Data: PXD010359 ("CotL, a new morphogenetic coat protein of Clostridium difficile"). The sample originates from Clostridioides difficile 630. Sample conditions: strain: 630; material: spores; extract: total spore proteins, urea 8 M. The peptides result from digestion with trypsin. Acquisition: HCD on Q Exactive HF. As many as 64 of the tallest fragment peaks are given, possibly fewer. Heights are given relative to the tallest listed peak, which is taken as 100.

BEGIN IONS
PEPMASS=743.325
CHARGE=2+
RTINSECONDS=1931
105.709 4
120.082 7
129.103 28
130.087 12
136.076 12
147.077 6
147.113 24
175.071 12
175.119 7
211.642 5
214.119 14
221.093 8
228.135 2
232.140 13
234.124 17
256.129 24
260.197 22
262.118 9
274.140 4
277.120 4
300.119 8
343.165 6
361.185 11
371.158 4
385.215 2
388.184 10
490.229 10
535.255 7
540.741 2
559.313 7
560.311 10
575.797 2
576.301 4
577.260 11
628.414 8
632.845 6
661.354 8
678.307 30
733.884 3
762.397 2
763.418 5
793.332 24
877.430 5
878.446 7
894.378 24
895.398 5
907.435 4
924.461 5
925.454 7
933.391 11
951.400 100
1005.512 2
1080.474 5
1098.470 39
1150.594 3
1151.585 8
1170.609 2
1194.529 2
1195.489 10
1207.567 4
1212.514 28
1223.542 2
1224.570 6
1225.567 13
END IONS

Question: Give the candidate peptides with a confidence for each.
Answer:
* SSVNFGTDTSEEGR (high, 99%)

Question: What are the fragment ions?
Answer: 175.119 [y1+]; 232.140 [y2+]; 361.185 [y3+]; 490.229 [y4+]; 577.260 [y5+]; 678.307 [y6+]; 793.332 [y7+]; 894.378 [y8+]; 951.400 [y9+]; 1098.470 [y10+]; 1212.514 [y11+]; 175.071 [b2+]; 274.140 [b3+]; 388.184 [b4+]; 535.255 [b5+]; 933.391 [y9-H2O+]; 1080.474 [y10-H2O+]; 540.741 [y10-H2O++]; 1195.489 [y11-NH3+]; 256.129 [b3-H2O+]; 371.158 [b4-NH3+]; 147.077 [a2+]; 214.119 [int. VN]; 234.124 [int. NF-CO]; 262.118 [int. NF]; 120.082 [Imm-F]

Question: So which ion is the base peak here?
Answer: Assignment for m/z 951.400: y9+, i.e. the last 9 residues (GTDTSEEGR), charge 1+.

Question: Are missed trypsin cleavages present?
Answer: No site was missed.

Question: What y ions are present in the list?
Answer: y1, y2, y3, y4, y5, y6, y7, y8, y9, y10 and y11.